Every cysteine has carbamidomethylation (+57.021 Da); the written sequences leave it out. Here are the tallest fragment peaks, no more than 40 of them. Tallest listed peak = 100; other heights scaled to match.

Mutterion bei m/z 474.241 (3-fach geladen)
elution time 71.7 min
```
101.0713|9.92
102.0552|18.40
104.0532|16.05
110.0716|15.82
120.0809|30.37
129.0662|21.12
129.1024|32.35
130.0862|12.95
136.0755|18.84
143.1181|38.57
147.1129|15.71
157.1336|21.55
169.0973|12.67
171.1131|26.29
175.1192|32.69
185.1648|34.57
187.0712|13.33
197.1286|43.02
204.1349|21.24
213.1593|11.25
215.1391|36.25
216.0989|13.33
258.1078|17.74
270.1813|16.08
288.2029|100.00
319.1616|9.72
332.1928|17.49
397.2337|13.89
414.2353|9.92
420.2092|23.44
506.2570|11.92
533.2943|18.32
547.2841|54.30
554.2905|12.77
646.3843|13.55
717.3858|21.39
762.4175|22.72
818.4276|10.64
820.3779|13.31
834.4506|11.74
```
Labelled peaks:
| m/z | ion |
|---|---|
| 147.1129 | y(1) |
| 332.1928 | y(3) |
| 547.2841 | y(5) |
| 717.3858 | y(7) |
| 213.1593 | b(2) |
| 270.1813 | b(3) |
| 129.1024 | y(1)-18 |
| 130.0862 | y(1)-17 |
| 185.1648 | a(2) |
| 101.0713 | immonium Q |
| 102.0552 | immonium E |
| 104.0532 | immonium M |
Best match: VLGESM(+15.99)AGISQNAK
Estimated confidence: 0.90
Modified residues: oxidation on M6; Molecular formula: C58H101N17O22S; Calculated monoisotopic mass: 1419.7028 Da; Explained intensity: 29%; Protein match: Talin-2 (Tln2, Q71LX4); Species: Mus musculus; Neutral mass: 1419.701 Da; Residues the ladder does not order: V1-L2, E4-A7, G8-I9, S10-Q11, N12-A13

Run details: The origin of the sample is Mus musculus. Sample details: material: inferior vena cava tissue; time: postoperative day 7. Proteins were digested with trypsin. Instrument | Q Exactive HF.